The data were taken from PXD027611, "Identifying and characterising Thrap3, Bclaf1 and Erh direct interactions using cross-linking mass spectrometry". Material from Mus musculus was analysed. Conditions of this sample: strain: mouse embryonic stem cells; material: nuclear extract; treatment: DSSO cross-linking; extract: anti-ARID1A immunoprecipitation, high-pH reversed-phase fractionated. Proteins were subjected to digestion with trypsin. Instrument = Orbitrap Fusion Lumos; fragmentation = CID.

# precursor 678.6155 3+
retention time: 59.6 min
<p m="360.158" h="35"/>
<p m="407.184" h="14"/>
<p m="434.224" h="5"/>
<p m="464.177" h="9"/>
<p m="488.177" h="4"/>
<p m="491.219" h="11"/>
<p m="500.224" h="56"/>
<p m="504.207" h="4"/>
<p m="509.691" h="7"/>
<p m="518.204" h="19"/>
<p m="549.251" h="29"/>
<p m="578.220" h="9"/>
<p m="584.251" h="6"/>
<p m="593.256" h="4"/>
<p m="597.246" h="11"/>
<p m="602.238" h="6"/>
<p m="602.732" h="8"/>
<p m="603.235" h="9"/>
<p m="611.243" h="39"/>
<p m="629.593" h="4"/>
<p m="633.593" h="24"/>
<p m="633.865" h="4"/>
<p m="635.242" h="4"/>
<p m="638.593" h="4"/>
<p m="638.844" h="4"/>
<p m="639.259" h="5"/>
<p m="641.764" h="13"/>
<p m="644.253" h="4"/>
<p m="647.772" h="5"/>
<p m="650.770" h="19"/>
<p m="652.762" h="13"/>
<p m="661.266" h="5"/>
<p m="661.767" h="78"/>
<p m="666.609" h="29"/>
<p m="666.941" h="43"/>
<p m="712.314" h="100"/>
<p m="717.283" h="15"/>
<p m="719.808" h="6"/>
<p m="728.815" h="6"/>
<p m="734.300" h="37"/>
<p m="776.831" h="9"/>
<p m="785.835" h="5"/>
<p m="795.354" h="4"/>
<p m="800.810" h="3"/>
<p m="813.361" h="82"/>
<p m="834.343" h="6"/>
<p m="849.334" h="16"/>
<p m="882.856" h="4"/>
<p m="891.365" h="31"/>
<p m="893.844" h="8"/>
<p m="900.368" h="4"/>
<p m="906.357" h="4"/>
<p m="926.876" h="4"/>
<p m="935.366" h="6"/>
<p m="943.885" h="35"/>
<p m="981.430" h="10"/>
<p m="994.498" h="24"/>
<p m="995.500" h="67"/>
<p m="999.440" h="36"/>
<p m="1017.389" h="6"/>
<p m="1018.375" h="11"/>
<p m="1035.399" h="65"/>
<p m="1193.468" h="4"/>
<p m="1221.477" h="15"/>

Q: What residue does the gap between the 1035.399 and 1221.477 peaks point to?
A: Observed 186.078, residue mass 186.079, matched to tryptophan (W).

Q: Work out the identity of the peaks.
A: 434.224 = y4; 549.251 = y5; 712.314 = y6; 813.361 = y7; 407.184 = y7++; 999.440 = y8; 500.224 = y8++; 593.256 = y10++; 650.770 = y11++; 728.815 = y13++; 785.835 = y14++; 900.368 = y16++; 464.177 = b4; 578.220 = b5; 635.242 = b6; 849.334 = b8; 906.357 = b9; 1035.399 = b10; 1221.477 = b11; 795.354 = y7-H2O; 981.430 = y8-H2O; 491.219 = y8-H2O++; 584.251 = y10-H2O++; 641.764 = y11-H2O++; 719.808 = y13-H2O++; 776.831 = y14-H2O++; 834.343 = y15-H2O++; 891.365 = y16-H2O++; 926.876 = y17-H2O++; 717.283 = b7-NH3; 1017.389 = b10-H2O; 1018.375 = b10-NH3; 488.177 = int. DGEW

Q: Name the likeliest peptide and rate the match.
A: YANDNGVDGEWTYDDATK (near certain, 99%)

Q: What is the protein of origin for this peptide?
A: Immunoglobulin G-binding protein G (spg, P06654, Streptococcus sp.), residues 259 to 276.

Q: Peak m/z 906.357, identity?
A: m/z 906.357 represents b9, namely the first 9 residues (YANDNGVDG), charge 1+.